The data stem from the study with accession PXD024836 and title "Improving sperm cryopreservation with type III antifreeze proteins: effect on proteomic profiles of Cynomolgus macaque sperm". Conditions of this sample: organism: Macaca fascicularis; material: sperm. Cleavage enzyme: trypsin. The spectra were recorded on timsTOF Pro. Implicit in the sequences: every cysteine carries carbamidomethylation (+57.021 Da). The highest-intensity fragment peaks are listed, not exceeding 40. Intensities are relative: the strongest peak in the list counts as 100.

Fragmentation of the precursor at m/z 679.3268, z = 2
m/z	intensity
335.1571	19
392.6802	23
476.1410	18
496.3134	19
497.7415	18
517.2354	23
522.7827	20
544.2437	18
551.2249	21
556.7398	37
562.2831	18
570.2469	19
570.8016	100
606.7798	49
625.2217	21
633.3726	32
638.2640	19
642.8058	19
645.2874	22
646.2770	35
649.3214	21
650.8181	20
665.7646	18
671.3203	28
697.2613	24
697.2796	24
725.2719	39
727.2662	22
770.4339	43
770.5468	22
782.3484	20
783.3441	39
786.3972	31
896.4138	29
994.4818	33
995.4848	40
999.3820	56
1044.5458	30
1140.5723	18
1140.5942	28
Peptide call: GCPCLHHHIVK
ID confidence: very high
Elemental formula: C58H92N20O14S2; Mass error: -11.2 ppm; Matched intensity: 39%; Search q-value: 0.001; Measured neutral mass: 1356.639 Da; Residues whose order the peaks leave open: P3-L5, V10-K11
Peaks accounted for: 570.80 y9(2+), 999.38 b8, 770.43 y6, 725.27 b6, 556.74 b9(2+), 633.37 y5, 1140.59 y9, 697.28 a6, 645.29 internal-PCLHH, 650.82 y10(2+), 496.31 y4, 562.28 y9-NH3(2+)